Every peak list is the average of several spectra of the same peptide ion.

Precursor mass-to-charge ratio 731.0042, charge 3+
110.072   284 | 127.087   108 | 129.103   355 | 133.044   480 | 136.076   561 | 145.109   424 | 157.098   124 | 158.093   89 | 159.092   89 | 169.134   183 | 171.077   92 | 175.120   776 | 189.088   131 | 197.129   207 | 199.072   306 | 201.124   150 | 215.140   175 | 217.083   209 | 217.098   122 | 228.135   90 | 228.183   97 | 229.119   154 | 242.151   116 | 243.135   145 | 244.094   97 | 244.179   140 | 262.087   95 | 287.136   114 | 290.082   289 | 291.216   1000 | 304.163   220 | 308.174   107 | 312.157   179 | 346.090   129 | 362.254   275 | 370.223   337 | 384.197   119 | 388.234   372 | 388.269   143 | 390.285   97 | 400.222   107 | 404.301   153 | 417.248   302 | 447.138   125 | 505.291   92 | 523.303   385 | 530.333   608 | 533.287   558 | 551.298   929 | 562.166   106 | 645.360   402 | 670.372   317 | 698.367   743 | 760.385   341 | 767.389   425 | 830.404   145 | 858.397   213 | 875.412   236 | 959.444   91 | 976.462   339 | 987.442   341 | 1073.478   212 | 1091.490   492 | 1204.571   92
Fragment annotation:
mz,ion
175.120,y1 +R
304.163,y2 +E
417.248,y3 +I
530.333,y4 +I
645.360,y5 +D
760.385,y6 +D
875.412,y7 +D
976.462,y8 +T
1091.490,y9 +D
1204.571,y10 +I
244.179,b1 +[iTRAQ4plex]-V
388.234,b3 +GS
551.298,b4 +Y
698.367,b5 +F
858.397,b6 +C[Carbamidomethyl]
987.442,b7 +E
158.093,y1-NH3
287.136,y2-NH3
400.222,y3-NH3
959.444,y8-NH3
1073.478,y9-H2O
370.223,b3-H2O
533.287,b4-H2O
523.303,a4
670.372,a5
830.404,a6
189.088,internal-DT-CO
199.072,internal-DT-H2O
201.124,internal-ID-CO
215.140,internal-EI-CO
217.083,internal-DT
229.119,internal-ID
243.135,internal-EI
262.087,internal-C[Carbamidomethyl]E-CO
290.082,internal-C[Carbamidomethyl]E
346.090,internal-DDD
447.138,internal-DTDD
133.044,imm. C(cam)
136.076,imm. Y
145.109,cleaved tag
Proposed sequence: [iTRAQ4plex]-VGSYFC[Carbamidomethyl]EIDTDDDIIER
Confidence in the match: near certain, 99%
Formula: C91[13C]3H143N22[15N]O35S
Explained intensity: 72%
Stretches of unproven order: G2-S3

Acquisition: Material from Plasmodium falciparum was analysed. The fragments were produced by HCD.